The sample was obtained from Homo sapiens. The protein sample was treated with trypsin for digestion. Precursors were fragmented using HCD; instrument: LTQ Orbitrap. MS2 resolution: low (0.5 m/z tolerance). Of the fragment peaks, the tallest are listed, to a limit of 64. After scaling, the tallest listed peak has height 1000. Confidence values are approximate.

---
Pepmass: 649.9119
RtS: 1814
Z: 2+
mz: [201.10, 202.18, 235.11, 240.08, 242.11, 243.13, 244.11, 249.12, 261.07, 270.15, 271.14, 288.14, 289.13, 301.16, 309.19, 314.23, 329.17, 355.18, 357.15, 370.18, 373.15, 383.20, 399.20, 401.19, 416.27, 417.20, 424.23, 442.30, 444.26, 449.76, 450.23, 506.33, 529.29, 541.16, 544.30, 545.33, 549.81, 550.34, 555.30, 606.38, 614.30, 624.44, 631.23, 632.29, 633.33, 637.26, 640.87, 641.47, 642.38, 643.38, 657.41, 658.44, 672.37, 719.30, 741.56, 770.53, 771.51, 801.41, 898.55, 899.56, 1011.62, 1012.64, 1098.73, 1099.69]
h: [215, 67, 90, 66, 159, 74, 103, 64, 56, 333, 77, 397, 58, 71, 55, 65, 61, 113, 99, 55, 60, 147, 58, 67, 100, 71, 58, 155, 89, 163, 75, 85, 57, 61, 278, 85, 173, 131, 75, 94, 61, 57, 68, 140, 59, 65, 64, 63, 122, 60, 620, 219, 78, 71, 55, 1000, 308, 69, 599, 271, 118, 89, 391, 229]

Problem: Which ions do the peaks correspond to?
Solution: 416.27 y3 +QLR; 544.30 y4 +Q; 657.41 y5 +I; 329.17 y5²⁺; 770.53 y6 +L; 898.55 y7 +K; 449.76 y7²⁺; 1098.73 y9 +SL; 549.81 y9²⁺; 606.38 y10²⁺ +L; 201.10 b2 +SL; 401.19 b4 +SL; 529.29 b5 +K; 642.38 b6 +L; 442.30 b8²⁺ +IQ; 399.20 y3-NH3; 383.20 b4-H2O; 624.44 b6-H2O; 373.15 a4; 270.15 b3-H2O or y2-H2O; 288.14 y2 or b3; 506.33 y8²⁺ or b9²⁺; 1011.62 y8 or b9; 640.87 precursor-H2O²⁺; 545.33 y4 isotope; 643.38 b6 isotope; 658.44 y5 isotope; 771.51 y6 isotope; 899.56 y7 isotope; 1099.69 y9 isotope

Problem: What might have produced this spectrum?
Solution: SLSLKLIQQLR - confident, 99%

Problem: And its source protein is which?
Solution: RNA cytidine acetyltransferase (NAT10, Q9H0A0), residues 422 to 432.

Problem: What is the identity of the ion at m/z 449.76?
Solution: Peak at m/z 449.76, assigned y7²⁺: the last 7 residues (KLIQQLR), charge 2+.